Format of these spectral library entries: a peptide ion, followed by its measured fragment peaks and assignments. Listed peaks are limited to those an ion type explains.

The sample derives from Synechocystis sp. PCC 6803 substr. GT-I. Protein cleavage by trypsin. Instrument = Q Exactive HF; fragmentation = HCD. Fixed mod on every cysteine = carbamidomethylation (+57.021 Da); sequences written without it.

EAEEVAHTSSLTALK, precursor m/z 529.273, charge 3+
820.478 : 10000 <y8>
183.077 : 9768 <b2-H2O>
479.272 : 8296 <y9 2+>
173.092 : 7788 <a2>
514.790 : 7272 <y10 2+>
241.082 : 7121 <internal EE-H2O>
147.113 : 7117 <y1>
684.363 : 6343 <y13-H2O 2+>
564.324 : 5581 <y11 2+>
628.846 : 5194 <y12 2+>
505.785 : 5120 <y10-H2O 2+>
259.092 : 5082 <internal EE>
470.267 : 5082 <y9-H2O 2+>
719.430 : 5052 <y7>
312.119 : 4884 <b3-H2O>
619.839 : 4768 <y12-H2O 2+>
209.103 : 4527 <internal AH>
110.072 : 4103 <H immonium>
201.087 : 3623 <b2>
129.102 : 3509 <y1-H2O>
260.197 : 3472 <y2>
130.086 : 3354 <y1-NH3>
957.538 : 3221 <y9>
432.283 : 3085 <y4>
693.366 : 2883 <y13 2+>
555.319 : 2648 <y11-H2O 2+>
441.162 : 2014 <b4-H2O>
331.233 : 1730 <y3>
632.397 : 1670 <y6>
181.109 : 1623 <internal AH-CO>
310.151 : 1603 <internal AHT>
728.884 : 1045 <y14 2+>
340.152 : 1034 <internal EEV-H2O>
308.172 : 1028 <internal VAH>
157.134 : 1021 <internal AL-CO>
185.128 : 990 <internal AL>
545.365 : 961 <y5>
302.134 : 958 <a3>
1028.570 : 957 <y10>
358.160 : 626 <internal EEV>
171.113 : 600 <internal VA>
ID confidence: 99%

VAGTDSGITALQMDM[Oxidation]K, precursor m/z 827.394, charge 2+
953.444 : 10000 <y8>
889.446 : 5400 <y8-CH4SO>
171.113 : 4727 <b2>
781.359 : 4153 <y6>
852.394 : 4094 <y7>
143.118 : 3813 <a2>
668.274 : 3806 <y5>
540.216 : 3738 <y4>
1123.548 : 3682 <y10>
294.148 : 3208 <y2>
1210.582 : 2903 <y11>
1325.608 : 2739 <y12>
1261.615 : 2328 <y12-CH4SO>
717.356 : 1993 <y6-CH4SO>
409.175 : 1945 <y3>
1066.528 : 1914 <y9>
345.141 : 1901 <internal AGTD>
228.134 : 1869 <b3>
1146.582 : 1790 <y11-CH4SO>
1483.673 : 1768 <y14>
1059.553 : 1714 <y10-CH4SO>
788.397 : 1588 <y7-CH4SO>
476.218 : 1489 <y4-CH4SO>
513.230 : 1482 <b6-H2O>
604.278 : 1351 <y5-CH4SO>
651.248 : 1256 <y5-NH3>
1002.529 : 1249 <y9-CH4SO>
329.182 : 1130 <b4>
444.209 : 1091 <b5>
683.335 : 1069 <b8-H2O>
701.344 : 1030 <b8>
159.076 : 936 <internal GT>
311.172 : 880 <b4-H2O>
1419.675 : 864 <y14-CH4SO>
531.241 : 833 <b6>
588.261 : 779 <b7>
855.420 : 776 <b10-H2O>
570.250 : 770 <b7-H2O>
650.265 : 759 <y5-H2O>
345.177 : 734 <y3-CH4SO>
147.113 : 727 <y1>
361.136 : 699 <internal GTDS>
673.352 : 399 <a8>
129.102 : 397 <y1-H2O>
503.247 : 393 <a6>
818.387 : 378 <precursor-H2O 2+>
301.186 : 376 <a4>
373.171 : 376 <internal DSGI>
230.149 : 369 <y2-CH4SO>
258.145 : 362 <internal SGI>
426.199 : 358 <b5-H2O>
802.397 : 344 <b9>
ID confidence: 99%

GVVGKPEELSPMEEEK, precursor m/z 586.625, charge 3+
129.102 : 10000 <a2>
762.334 : 4832 <y6>
1317.589 : 2817 <y11>
381.671 : 2196 <y6 2+>
157.097 : 2192 <b2>
186.124 : 2034 <internal GK>
849.367 : 1689 <y7>
801.391 : 1616 <y14 2+>
796.420 : 1490 <b8>
659.297 : 1436 <y11 2+>
665.281 : 869 <y5>
751.857 : 760 <y13 2+>
285.192 : 707 <internal VGK>
534.241 : 691 <y4>
276.156 : 681 <y2>
356.145 : 666 <internal PEE>
909.504 : 558 <b9>
962.453 : 506 <y8>
258.145 : 490 <y2-H2O>
1091.492 : 488 <y9>
556.262 : 484 <internal PEELS>
227.103 : 483 <internal PE>
469.228 : 466 <internal PEEL>
487.186 : 456 <internal PMEE>
405.197 : 404 <y3>
616.227 : 374 <internal PMEEE>
147.113 : 363 <y1>
723.849 : 352 <y12 2+ M+1>
229.101 : 341 <internal PM>
996.538 : 336 <b10>
425.186 : 327 <y7 2+>
256.165 : 314 <b3>
723.351 : 301 <y12 2+>
387.188 : 271 <y3-H2O>
1299.580 : 257 <y11-H2O>
792.387 : 248 <y14-H2O 2+>
199.108 : 246 <internal PE-CO>
650.294 : 246 <y11-H2O 2+>
1220.539 : 238 <y10>
358.144 : 237 <internal PME>
130.086 : 222 <y1-NH3>
201.106 : 197 <internal PM-CO>
516.231 : 186 <y4-H2O>
744.325 : 165 <y6-H2O>
ID confidence: 99%

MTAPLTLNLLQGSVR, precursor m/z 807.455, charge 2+
1100.643 : 10000 <y10>
886.511 : 8726 <y8>
1310.780 : 7695 <y12>
655.894 : 7690 <y12 2+>
999.598 : 5410 <y9>
659.383 : 5073 <y6>
215.085 : 4683 <b2-H2O>
286.122 : 4470 <b3-H2O>
546.300 : 4314 <y5>
772.471 : 3435 <y7>
183.149 : 3396 <internal PL-CO>
418.241 : 3381 <y4>
1213.729 : 3154 <y11>
646.889 : 2554 <y12-H2O 2+>
312.191 : 2499 <internal PLT>
211.144 : 2349 <internal PL>
691.415 : 1614 <y13 2+>
175.119 : 1587 <y1>
233.095 : 1562 <b2>
294.181 : 1471 <internal PLT-H2O>
169.097 : 1213 <internal AP>
1381.809 : 1042 <y13>
205.101 : 928 <a2>
401.184 : 452 <b4>
539.320 : 441 <internal PLTLN>
652.401 : 437 <internal PLTLNL>
282.181 : 434 <internal APL>
383.230 : 415 <internal TAPL>
215.140 : 389 <internal LT>
141.102 : 384 <internal AP-CO>
937.513 : 369 <b9-H2O>
682.402 : 359 <y13-H2O 2+>
ID confidence: 99%

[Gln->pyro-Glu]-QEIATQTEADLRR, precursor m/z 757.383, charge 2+
444.304 : 10000 <y3>
175.119 : 8369 <y1>
748.379 : 8321 <precursor-H2O 2+>
354.166 : 6877 <b3>
425.203 : 4799 <b4>
843.433 : 3713 <y7-NH3>
637.347 : 3609 <y11 2+>
526.251 : 2946 <b5>
630.369 : 2842 <y5>
1339.650 : 2779 <b12>
1072.542 : 2772 <y9-NH3>
508.241 : 2677 <b5-H2O>
326.171 : 2420 <a3>
545.285 : 2375 <y9 2+>
580.806 : 2311 <y10 2+>
971.491 : 2078 <y8-NH3>
742.387 : 1910 <y6-NH3>
860.459 : 1573 <y7>
230.114 : 1486 <internal TQ>
613.341 : 1436 <y5-NH3>
542.305 : 1338 <y4-NH3>
112.087 : 1322 <R-NH3 immonium>
494.762 : 1307 <y8 2+>
737.345 : 1272 <b7-H2O>
427.277 : 1063 <y3-NH3>
430.733 : 1029 <y7 2+>
755.357 : 1001 <b7>
636.299 : 972 <b6-H2O>
1143.575 : 935 <y10-NH3>
988.516 : 832 <y8>
559.331 : 804 <y4>
654.308 : 804 <b6>
866.388 : 714 <b8-H2O>
1089.572 : 703 <y9>
842.447 : 702 <y7-H2O>
612.359 : 678 <y5-H2O>
759.409 : 669 <y6>
1071.556 : 648 <y9-H2O>
301.151 : 412 <internal ATQ>
268.166 : 409 <internal IAT-H2O>
283.140 : 403 <internal ATQ-H2O>
286.176 : 400 <internal IAT>
331.221 : 383 <y2>
970.509 : 360 <y8-H2O>
173.092 : 348 <internal AT>
397.207 : 303 <a4>
486.250 : 299 <y8-NH3 2+>
157.109 : 295 <y1-H2O>
ID confidence: 99%